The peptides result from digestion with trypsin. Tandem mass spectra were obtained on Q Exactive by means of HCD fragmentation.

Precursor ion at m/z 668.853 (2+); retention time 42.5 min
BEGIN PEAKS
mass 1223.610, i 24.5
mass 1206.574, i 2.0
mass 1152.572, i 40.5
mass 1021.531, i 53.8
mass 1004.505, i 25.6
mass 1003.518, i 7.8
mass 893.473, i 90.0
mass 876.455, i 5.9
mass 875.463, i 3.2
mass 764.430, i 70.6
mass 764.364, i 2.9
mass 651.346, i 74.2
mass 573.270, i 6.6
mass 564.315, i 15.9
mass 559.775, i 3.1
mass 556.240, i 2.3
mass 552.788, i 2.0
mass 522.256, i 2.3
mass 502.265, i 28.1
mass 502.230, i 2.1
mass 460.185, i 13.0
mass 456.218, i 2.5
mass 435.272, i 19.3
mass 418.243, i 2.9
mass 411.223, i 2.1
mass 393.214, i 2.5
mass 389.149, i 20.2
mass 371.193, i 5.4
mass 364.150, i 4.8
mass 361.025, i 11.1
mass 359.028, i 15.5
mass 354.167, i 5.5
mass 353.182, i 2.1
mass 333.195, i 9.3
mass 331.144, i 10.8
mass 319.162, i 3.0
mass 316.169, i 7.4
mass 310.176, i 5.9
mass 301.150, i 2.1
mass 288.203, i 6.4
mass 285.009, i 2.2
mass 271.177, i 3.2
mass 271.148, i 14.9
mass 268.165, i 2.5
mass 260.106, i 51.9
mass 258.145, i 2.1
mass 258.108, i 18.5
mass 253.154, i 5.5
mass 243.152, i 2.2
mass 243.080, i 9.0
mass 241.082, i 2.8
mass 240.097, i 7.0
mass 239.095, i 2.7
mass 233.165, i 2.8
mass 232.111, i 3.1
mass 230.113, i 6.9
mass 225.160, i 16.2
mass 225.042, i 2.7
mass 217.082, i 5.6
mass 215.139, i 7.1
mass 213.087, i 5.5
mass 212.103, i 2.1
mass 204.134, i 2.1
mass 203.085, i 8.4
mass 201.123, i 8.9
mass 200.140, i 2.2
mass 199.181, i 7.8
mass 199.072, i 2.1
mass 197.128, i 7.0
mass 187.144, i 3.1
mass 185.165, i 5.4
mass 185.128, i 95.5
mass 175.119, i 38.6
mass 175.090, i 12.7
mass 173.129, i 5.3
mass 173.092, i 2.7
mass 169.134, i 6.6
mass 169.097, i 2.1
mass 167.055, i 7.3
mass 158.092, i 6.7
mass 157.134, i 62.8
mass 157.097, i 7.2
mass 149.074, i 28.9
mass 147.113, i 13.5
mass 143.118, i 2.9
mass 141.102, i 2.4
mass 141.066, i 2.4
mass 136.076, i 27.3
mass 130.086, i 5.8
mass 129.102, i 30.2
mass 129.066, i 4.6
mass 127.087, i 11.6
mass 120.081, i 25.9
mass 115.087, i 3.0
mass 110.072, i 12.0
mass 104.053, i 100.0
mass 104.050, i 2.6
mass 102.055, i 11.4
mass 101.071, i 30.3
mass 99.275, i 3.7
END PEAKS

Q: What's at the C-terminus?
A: Arginine, R.

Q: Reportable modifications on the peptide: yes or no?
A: No, none to report.

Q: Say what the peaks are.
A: 175.119 = y1 +R | 288.203 = y2 +L | 435.272 = y3 +F | 564.315 = y4 +E | 651.346 = y5 +S | 764.430 = y6 +I | 893.473 = y7 +E | 1021.531 = y8 +Q | 1152.572 = y9 +M | 1223.610 = y10 +A | 185.128 = b2 +IA | 316.169 = b3 +M | 573.270 = b5 +QE | 158.092 = y1-NH3 | 271.177 = y2-NH3 | 418.243 = y3-NH3 | 875.463 = y7-H2O | 1003.518 = y8-H2O | 1004.505 = y8-NH3 | 502.265 = y8-H2O^2 | 1206.574 = y10-NH3 | 556.240 = b5-NH3 | 157.134 = a2 | 173.129 = internal-IS-CO | 175.090 = internal-AM-CO | 199.072 = internal-SE-H2O | 201.123 = internal-IS | 203.085 = internal-AM | 217.082 = internal-SE | 230.113 = internal-QE-CO | 232.111 = internal-MQ-CO | 240.097 = internal-QE-H2O | 258.108 = internal-QE | 260.106 = internal-MQ | 331.144 = internal-AMQ | 353.182 = internal-QEI-H2O | 364.150 = internal-SEF | 371.193 = internal-QEI | 389.149 = internal-MQE | 460.185 = internal-AMQE | 502.230 = internal-MQEI | 101.071 = imm Q | 102.055 = imm E | 104.053 = imm M | 120.081 = imm F

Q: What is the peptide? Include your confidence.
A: IAMQEISEFLR
Estimated probability: 0.99

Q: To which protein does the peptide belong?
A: Appr-1-p processing domain protein (Cthe_2058, A3DH36, Acetivibrio thermocellus), residues 131 to 141.

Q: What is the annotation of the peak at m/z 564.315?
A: The identity of the m/z 564.315 peak is y4: the last 4 residues (EFLR), charge 1+.